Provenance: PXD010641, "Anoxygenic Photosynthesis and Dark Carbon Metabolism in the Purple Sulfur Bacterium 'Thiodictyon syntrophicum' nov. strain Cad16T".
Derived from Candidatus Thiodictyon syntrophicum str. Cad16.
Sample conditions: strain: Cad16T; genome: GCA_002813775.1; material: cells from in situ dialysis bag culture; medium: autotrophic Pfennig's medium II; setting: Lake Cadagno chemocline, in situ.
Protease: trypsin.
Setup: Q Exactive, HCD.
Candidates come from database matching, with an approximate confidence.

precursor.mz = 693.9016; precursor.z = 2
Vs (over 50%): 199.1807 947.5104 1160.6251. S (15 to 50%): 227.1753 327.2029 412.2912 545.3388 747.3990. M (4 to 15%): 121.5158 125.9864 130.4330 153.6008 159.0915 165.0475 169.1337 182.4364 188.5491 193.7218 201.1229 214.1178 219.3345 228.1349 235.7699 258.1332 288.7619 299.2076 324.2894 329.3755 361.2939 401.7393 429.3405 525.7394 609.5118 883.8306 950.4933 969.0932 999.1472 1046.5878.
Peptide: LIGGVTVSDLGSIR 0.90
Mods: none
Mass error: +0.6 ppm
Cleavages seen: 5 of 13
Fragment ions: 1160.6251 y12, 947.5104 y9, 199.1807 a2, 747.3990 y7, 327.2029 int(IGGV), 545.3388 y5, 227.1753 b2, 214.1178 int(GGV), 1046.5878 y10, 228.1349 int(IGG), 201.1229 int(VT)